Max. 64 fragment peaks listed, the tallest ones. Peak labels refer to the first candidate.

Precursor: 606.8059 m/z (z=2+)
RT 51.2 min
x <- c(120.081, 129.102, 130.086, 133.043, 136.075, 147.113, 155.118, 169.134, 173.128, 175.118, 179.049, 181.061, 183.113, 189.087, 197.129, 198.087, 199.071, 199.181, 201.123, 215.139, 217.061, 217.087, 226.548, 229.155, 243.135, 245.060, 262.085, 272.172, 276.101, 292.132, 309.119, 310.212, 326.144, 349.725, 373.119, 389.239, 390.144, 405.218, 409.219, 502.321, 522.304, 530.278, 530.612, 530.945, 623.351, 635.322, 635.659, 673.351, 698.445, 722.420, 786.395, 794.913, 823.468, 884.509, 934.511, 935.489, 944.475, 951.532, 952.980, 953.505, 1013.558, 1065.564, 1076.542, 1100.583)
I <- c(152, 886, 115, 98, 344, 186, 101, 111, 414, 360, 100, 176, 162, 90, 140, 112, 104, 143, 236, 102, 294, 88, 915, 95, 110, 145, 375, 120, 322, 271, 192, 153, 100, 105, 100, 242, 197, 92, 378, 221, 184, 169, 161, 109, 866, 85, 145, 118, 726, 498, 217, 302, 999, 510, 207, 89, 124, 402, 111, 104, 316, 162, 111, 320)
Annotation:
y1 +R: 175.118
y3 +SF: 409.219
y4 +I: 522.304
y5 +T: 623.351
y6 +V: 722.420
y7 +T: 823.468
y8 +Q: 951.532
y9 +N: 1065.564
b2 +M[+15.9949]N: 262.085
b3 +Q: 390.144
b2-CH4SO: 198.087
b2-NH3: 245.060
b3-CH4SO: 326.144
b3-NH3: 373.119
immonium F: 120.081
What it could be: {"M[+15.9949]NQTVTISFR": "confident, 99%"}
Calculated monoisotopic mass: 1211.5969 Da
Error: +0.3 ppm
Share of listed intensity explained: 32%
Cleavages seen: 8 of 9
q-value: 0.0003
Species: Fervidobacterium changbaicum
Observed mass: 1211.597 Da
Stretches of unproven order: S8-F9

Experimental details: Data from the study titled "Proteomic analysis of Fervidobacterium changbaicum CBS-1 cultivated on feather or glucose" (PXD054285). The biological material was derived from Fervidobacterium changbaicum. Sample conditions: strain: CBS-1; genome: CP026721. Protease used: trypsin. Mass spectrometer: Orbitrap Exploris 480.